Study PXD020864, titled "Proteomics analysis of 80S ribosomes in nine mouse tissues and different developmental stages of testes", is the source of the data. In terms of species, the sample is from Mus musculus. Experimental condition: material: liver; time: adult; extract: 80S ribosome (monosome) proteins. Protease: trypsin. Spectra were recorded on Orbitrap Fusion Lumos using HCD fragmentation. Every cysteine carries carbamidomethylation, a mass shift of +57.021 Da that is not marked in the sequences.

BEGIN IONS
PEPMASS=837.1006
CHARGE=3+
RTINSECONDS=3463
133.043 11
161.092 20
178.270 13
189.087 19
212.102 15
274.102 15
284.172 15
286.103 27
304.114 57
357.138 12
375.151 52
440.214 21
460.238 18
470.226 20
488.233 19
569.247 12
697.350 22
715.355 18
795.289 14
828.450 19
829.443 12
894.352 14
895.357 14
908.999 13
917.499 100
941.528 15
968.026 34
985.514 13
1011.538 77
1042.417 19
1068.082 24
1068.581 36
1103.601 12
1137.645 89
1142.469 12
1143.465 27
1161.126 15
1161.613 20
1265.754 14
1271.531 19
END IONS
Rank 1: TSDALSTPNLDEKPVIIASCLHK (0.99)
Formula: C108H181N29O37S
Calculated monoisotopic mass: 2508.2894 Da
Precursor mass error: -3.8 ppm
Backbone bonds with an ion: 12 of 22
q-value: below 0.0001
Protein match: ATP-binding cassette sub-family A member 6 (Abca6, Q8K441)
Position in protein: 1262-1284
Protein's organism: Mus musculus
Stretches of unproven order: T1-S2, P8-E12, P14-V15, A18-L21, H22-K23
Identified fragments: 284.172: y2 | 715.355: y6 | 828.450: y7 | 941.528: y8 | 1137.645: y10 | 1265.754: y11 | 917.499: y16++ | 968.026: y17++ | 1011.538: y18++ | 1068.082: y19++ | 1103.601: y20++ | 1161.126: y21++ | 189.087: b2 | 304.114: b3 | 375.151: b4 | 488.233: b5 | 697.350: y6-H2O | 286.103: b3-H2O | 357.138: b4-H2O | 470.226: b5-H2O | 161.092: a2 | 460.238: a5 | 212.102: internal PN | 274.102: internal SDA | 440.214: internal PNLD | 133.043: imm(C(cam)) | 1068.581: y19++ isotope